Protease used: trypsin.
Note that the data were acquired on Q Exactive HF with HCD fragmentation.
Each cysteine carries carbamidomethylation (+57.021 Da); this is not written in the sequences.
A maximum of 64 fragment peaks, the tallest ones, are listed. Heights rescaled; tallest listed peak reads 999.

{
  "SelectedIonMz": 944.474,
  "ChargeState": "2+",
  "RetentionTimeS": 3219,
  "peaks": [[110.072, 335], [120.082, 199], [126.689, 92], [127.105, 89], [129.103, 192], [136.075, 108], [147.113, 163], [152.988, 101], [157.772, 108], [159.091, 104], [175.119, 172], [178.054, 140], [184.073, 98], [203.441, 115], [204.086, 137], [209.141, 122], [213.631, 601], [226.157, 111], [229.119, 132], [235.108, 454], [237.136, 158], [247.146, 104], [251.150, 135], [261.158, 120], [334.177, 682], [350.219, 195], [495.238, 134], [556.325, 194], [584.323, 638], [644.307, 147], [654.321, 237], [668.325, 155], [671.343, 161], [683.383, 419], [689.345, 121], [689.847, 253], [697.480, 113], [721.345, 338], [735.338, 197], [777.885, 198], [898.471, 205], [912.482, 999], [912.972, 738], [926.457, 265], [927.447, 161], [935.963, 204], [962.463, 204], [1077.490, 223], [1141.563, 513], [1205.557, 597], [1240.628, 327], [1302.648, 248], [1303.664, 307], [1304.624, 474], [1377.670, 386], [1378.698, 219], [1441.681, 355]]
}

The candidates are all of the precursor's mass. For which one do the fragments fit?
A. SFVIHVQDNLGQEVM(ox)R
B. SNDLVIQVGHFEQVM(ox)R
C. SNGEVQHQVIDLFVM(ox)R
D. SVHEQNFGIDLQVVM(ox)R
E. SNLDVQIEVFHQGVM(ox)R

Answer: A
b and y ion matches: 14 for A, 2 for B, 1 for C, 1 for D and 1 for E.

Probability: 99%
Peak annotations: 175.119 -> y1; 735.338 -> y6; 962.463 -> y8; 1077.490 -> y9; 1205.557 -> y10; 1304.624 -> y11; 1441.681 -> y12; 721.345 -> y12++; 777.885 -> y13++; 235.108 -> b2; 334.177 -> b3; 584.323 -> b5; 683.383 -> b6; 926.457 -> b8; 671.343 -> y6-CH4SO; 1141.563 -> y10-CH4SO; 1240.628 -> y11-CH4SO; 644.307 -> y11-NH3++; 689.345 -> y12-CH4SO++; 556.325 -> a5; 898.471 -> a8; 935.963 -> precursor-NH3++; 209.141 -> internal-HV-CO; 229.119 -> internal-EV; 237.136 -> internal-HV; 247.146 -> internal-FV; 251.150 -> internal-IH; 350.219 -> internal-VIH; 110.072 -> imm H; 120.082 -> imm F